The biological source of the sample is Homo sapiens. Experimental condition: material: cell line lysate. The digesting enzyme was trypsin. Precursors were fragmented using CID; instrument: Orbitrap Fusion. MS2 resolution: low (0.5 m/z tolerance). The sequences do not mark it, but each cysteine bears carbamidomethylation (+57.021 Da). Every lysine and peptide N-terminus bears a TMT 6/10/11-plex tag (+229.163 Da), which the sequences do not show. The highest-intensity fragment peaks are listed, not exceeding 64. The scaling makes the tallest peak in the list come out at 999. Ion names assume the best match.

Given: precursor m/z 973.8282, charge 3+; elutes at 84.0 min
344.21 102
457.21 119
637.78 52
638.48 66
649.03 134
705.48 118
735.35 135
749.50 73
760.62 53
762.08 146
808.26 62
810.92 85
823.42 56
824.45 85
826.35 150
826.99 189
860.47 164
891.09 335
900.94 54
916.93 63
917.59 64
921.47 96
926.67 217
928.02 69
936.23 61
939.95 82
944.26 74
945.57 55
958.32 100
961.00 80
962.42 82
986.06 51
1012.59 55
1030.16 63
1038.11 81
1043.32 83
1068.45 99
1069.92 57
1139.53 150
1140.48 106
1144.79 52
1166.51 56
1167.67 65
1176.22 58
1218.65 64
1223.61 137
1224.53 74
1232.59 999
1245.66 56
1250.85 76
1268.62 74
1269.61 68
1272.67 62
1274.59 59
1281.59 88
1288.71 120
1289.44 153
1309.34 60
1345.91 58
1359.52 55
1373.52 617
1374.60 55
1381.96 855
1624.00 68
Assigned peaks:
| m/z | ion |
|---|---|
| 735.35 | y6 |
| 921.47 | y8 |
| 1068.45 | y9 |
| 1139.53 | y10 |
| 1268.62 | y11 |
| 1038.11 | y18^2 |
| 1232.59 | y21^2 |
| 1288.71 | y22^2 |
| 344.21 | b1 |
| 457.21 | b2 |
| 649.03 | b9^2 |
| 705.48 | b10^2 |
| 762.08 | b11^2 |
| 826.35 | b12^2 |
| 891.09 | b13^2 |
| 926.67 | b14^2 |
| 1043.32 | b16^2 |
| 1166.51 | b18^2 |
| 1373.52 | b22^2 |
| 917.59 | b14-H2O^2 |
| 1140.48 | y10+i |
| 1269.61 | y11+i |
Likeliest peptide: NLPQYVSNELLEEAFSVFGQVER + a sodium ion in place of a proton (+21.982 Da) (site open) (40%); or something else (60%)
Precursor neutral mass: 2918.463 Da